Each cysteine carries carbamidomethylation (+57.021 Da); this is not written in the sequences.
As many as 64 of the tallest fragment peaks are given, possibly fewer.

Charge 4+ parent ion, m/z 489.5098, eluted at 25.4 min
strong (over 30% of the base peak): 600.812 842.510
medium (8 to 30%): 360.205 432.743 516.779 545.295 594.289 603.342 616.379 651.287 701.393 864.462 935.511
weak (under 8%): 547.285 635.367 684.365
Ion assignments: 635.367 -> y5, 864.462 -> y7, 432.743 -> y7(2+), 603.342 -> y10(2+), 651.287 -> b7
Possible sequences:
1. GGDNHVAVDLITQHIHTK (toss-up)
Precursor neutral mass: 1954.010 Da

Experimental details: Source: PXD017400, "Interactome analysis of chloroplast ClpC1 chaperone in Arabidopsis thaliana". organism=Arabidopsis thaliana. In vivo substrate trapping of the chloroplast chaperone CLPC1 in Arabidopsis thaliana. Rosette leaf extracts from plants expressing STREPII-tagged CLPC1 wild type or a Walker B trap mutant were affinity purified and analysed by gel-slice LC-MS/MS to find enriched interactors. Recorded for this sample: material: rosette leaf, StrepTactin affinity eluate. Proteolysis: trypsin. Spectra from Q Exactive.